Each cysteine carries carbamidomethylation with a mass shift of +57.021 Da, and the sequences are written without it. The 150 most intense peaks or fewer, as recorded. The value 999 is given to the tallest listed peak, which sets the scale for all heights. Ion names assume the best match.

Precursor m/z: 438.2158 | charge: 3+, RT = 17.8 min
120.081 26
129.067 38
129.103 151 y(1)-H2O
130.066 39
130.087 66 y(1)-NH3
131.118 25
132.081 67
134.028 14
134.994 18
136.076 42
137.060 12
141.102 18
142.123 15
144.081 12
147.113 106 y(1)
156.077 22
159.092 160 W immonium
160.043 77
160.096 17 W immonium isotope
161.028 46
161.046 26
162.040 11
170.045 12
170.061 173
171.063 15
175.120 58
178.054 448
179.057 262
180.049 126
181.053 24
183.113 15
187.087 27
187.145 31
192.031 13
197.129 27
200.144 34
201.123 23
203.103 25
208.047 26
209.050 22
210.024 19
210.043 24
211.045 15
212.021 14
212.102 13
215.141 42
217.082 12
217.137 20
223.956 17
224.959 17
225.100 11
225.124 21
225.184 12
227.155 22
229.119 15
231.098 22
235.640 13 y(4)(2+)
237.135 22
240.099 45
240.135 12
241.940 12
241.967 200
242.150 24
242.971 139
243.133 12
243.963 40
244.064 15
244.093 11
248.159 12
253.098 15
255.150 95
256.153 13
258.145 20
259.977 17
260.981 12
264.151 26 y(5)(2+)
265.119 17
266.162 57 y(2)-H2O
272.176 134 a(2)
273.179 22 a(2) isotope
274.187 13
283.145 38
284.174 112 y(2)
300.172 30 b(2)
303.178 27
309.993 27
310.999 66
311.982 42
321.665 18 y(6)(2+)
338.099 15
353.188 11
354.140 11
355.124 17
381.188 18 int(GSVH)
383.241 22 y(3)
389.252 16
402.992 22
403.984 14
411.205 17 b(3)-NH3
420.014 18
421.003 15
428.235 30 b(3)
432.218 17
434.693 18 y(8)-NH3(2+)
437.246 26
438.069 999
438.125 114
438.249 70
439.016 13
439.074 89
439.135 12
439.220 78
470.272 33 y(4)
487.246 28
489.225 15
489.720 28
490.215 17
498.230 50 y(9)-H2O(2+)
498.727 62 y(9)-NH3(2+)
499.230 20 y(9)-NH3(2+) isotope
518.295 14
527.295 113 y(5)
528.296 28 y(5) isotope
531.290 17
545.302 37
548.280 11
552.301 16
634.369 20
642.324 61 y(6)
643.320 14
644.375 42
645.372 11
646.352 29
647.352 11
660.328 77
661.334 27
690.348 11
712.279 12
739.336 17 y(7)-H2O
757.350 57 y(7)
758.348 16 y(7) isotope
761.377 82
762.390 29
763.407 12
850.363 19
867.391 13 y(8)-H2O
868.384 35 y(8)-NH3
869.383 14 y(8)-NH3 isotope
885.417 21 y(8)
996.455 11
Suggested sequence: WIQQDDGSVHK, 99%
Mods: none
Elemental formula: C57H85N17O19
Calculated monoisotopic mass: 1311.6208 Da
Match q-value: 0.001
From protein: Protein-glutamine gamma-glutamyltransferase 2 (TGM2, P21980)
Location: 404-414
Precursor neutral mass: 1311.626 Da
Order not shown by the fragments: W1-I2

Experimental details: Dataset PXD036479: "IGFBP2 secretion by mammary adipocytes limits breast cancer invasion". Sample origin: Homo sapiens. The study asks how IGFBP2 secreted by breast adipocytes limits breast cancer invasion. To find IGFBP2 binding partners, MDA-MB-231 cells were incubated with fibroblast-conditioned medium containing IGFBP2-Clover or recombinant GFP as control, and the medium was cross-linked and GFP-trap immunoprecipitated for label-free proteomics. Conditions of this sample: material: conditioned medium; extract: GFP-trap immunoprecipitation after DTBP cross-linking. For digestion, trypsin was used. Note that the data were acquired on Q Exactive HF with HCD fragmentation.